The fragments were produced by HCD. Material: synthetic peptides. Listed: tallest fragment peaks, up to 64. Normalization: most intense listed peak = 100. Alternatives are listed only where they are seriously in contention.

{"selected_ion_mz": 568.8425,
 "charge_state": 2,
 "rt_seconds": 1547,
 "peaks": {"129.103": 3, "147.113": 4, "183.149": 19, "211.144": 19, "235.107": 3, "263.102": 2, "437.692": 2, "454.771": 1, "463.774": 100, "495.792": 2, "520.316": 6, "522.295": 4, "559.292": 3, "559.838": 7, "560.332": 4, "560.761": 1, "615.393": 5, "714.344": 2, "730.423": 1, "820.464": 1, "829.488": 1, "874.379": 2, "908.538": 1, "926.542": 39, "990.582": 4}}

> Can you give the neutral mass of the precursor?
Using (m/z − 1.00728) × 2, the mass is 1135.670 Da.

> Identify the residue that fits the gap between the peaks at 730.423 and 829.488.
A gap of 99.065 fits valine (V), residue mass 99.068.

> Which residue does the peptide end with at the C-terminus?
Lysine, i.e. K.

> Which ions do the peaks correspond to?
147.113 [y1 +K], 615.393 [y6], 730.423 [y7 +D], 829.488 [y8 +V], 926.542 [y9 +P], 463.774 [y9²⁺], 520.316 [y10²⁺ +L], 211.144 [b2 +PL], 522.295 [b5 +PVD], 820.464 [b8 +RAA], 990.582 [b10 +GL], 495.792 [b10²⁺], 129.103 [y1-H2O], 908.538 [y9-H2O], 454.771 [y9-H2O²⁺], 183.149 [a2], 559.838 [precursor-H2O²⁺], 560.332 [precursor-NH3²⁺]

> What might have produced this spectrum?
PLPVDRAAGLK, probability 99%

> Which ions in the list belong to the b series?
b2, b5, b8 and b10.

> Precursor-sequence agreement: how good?
Calculation gives m/z 568.8429, hence an error of -0.8 ppm.

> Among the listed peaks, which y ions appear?
y1, y6, y7, y8, y9 and y10.